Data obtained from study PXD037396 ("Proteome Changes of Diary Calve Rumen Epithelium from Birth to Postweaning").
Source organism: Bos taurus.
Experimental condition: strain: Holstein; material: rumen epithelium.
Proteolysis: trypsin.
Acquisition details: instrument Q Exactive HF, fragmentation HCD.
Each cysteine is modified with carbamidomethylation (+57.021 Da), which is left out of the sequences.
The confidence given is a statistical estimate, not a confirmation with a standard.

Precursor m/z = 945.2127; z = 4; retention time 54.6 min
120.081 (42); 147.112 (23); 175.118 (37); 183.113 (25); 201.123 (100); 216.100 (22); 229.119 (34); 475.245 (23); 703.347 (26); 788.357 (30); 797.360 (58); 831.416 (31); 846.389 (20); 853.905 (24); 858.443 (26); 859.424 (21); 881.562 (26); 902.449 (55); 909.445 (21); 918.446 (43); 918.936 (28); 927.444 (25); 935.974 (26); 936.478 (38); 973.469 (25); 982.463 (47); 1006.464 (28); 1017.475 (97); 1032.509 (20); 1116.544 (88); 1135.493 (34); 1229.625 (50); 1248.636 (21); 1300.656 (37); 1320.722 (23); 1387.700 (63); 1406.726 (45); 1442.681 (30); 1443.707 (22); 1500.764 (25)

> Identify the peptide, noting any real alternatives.
EVAETSMHHLLETDIEQVSQLSALVDAQLDYHR
How sure: 0.99

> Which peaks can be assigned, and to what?
175.118	y1
475.245	y3
703.347	y5
831.416	y6
902.449	y7
1017.475	y8
1116.544	y9
1229.625	y10
1300.656	y11
1387.700	y12
1500.764	y13
858.443	y15²⁺
229.119	b2
797.360	b14²⁺
853.905	b15²⁺
982.463	b17²⁺
788.357	b14-H2O²⁺
973.469	b17-H2O²⁺
201.123	a2
216.100	int SQ

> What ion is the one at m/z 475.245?
m/z 475.245 is labelled y3, which refers to the last 3 residues (YHR), charge 1+.